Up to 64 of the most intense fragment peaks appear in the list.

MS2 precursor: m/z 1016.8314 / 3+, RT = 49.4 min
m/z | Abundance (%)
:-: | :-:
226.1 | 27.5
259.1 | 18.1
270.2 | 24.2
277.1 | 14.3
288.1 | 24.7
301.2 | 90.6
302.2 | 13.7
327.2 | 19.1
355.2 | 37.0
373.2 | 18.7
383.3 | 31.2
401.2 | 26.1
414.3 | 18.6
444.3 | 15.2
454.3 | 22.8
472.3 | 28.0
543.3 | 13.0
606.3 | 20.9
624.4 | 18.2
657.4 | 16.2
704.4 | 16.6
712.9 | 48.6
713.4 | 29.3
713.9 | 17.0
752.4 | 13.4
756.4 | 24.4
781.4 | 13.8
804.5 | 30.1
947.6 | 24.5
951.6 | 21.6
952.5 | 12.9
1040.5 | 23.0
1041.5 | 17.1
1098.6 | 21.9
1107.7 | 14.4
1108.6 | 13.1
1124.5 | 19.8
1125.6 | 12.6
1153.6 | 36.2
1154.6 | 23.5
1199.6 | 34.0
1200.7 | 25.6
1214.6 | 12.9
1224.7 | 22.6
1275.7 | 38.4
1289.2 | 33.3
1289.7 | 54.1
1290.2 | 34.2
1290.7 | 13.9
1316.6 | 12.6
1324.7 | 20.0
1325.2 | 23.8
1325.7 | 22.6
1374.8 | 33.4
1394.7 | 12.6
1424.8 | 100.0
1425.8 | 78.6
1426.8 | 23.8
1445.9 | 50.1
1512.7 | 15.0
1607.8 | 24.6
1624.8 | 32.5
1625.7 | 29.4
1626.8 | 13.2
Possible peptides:
1) ETGIAPSTSHSEWQLPQTFFFNELPGK - 99%
Modifications: none; Monoisotopic mass: 3047.4665 Da; Mass error: +1.9 ppm; Bond coverage: 13 of 26; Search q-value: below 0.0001; Protein's organism: Nitrosopumilus maritimus; Precursor neutral mass: 3047.472 Da
Assignments: [(270.2, "b3-H2O"), (288.1, "b3"), (301.2, "y3"), (373.2, "a4"), (383.3, "b4-H2O"), (401.2, "b4"), (414.3, "y4"), (444.3, "a5"), (454.3, "b5-H2O"), (472.3, "b5"), (543.3, "y5"), (657.4, "y6"), (712.9, "y12 2+"), (756.4, "b14 2+"), (804.5, "y7"), (951.6, "y8"), (952.5, "y8 13C"), (1040.5, "a11 or b19-H2O 2+"), (1098.6, "y9"), (1199.6, "y10"), (1200.7, "y10 13C"), (1289.2, "y22 2+"), (1324.7, "y23 2+"), (1374.8, "b24 2+"), (1424.8, "y12"), (1425.8, "y12 13C"), (1607.8, "b15-NH3"), (1624.8, "b15"), (1625.7, "b15 13C")]

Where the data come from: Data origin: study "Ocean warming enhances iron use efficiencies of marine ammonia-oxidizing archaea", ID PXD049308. Sample organism: Nitrosopumilus maritimus SCM1. Conditions of this sample: strain: SCM1; material: whole cells; medium: trace metal clean medium with 1 mM ammonia. Cleaved with trypsin. MS used: Orbitrap Fusion. Fragment m/z values are accurate only to about 0.5.